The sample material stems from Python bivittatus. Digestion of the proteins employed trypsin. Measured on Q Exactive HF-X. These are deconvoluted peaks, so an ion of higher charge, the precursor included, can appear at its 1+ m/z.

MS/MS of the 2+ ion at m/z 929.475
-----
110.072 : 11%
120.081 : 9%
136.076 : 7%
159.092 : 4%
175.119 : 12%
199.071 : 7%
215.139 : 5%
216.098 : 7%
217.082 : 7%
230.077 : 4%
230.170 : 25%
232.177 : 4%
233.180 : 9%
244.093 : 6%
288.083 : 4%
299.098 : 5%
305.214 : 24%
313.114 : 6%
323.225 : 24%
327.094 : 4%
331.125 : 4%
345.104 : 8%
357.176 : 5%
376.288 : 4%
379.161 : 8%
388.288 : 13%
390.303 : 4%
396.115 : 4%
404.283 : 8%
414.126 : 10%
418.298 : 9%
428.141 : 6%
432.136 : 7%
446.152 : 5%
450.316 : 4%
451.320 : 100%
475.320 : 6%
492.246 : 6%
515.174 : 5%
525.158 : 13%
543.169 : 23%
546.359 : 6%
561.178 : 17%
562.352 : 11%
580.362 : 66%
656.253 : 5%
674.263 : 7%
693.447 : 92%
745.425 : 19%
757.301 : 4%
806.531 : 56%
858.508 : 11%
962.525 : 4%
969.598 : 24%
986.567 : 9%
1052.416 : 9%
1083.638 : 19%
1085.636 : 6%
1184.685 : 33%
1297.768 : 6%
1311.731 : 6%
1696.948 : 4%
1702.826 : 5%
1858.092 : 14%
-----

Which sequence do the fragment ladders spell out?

The neutral mass calculated from the precursor m/z 929.475 and charge 2+ is 1856.935 Da.

The y-ion series, read from the C-terminus, with a start of 19.018 (water plus a proton):
y1 451.320: +432.302 = K(+304.21)
y2 580.362: +129.042 = E
y3 693.447: +113.085 = L/I
y4 806.531: +113.084 = L/I
y5 969.598: +163.067 = Y
y6 1083.638: +114.040 = N
y7 1184.685: +101.047 = T
y8 1297.768: +113.083 = L/I
From the final y ion to the whole peptide (MH+): 560.17 = a stretch of undetermined residues

b ions read from the N-terminal end; the starting point is a proton (1.007):
b ion 288.083: +287.076 = a stretch of undetermined residues
b ion 345.104: +57.021 = G
b ion 432.136: +87.032 = S
b ion 561.178: +129.042 = E
b ion 674.263: +113.085 = L/I
b ion 1052.416: +378.153 = a stretch of undetermined residues

These steps get as far as [287.076]GSELTNYLLEK(tmtpro), leaving the gaps open. L stands for leucine or isoleucine, which have the same mass.

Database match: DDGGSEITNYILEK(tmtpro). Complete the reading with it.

DDG weighs 287.075, for the gap of 287.076.
The peptide's calculated mass is 1856.933 Da.

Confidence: very strong, 99%
Fragment ions: 136.076 is imm(Y) | 199.071 is SE-H2O internal | 215.139 is IT internal | 216.098 is TN internal | 217.082 is SE internal | 230.077 is DGG internal | 288.083 is b3 | 305.214 is whole tag | 327.094 is b4-H2O | 331.125 is GGSE internal | 345.104 is b4 | 379.161 is TNY internal | 414.126 is b5-H2O | 432.136 is b5 | 451.320 is y1 | 492.246 is ITNY internal | 543.169 is b6-H2O | 561.178 is b6 | 562.352 is y2-H2O | 580.362 is y2 | 656.253 is b7-H2O | 674.263 is b7 | 693.447 is y3 | 757.301 is b8-H2O | 806.531 is y4 | 969.598 is y5 | 1052.416 is b10 | 1083.638 is y6 | 1184.685 is y7 | 1297.768 is y8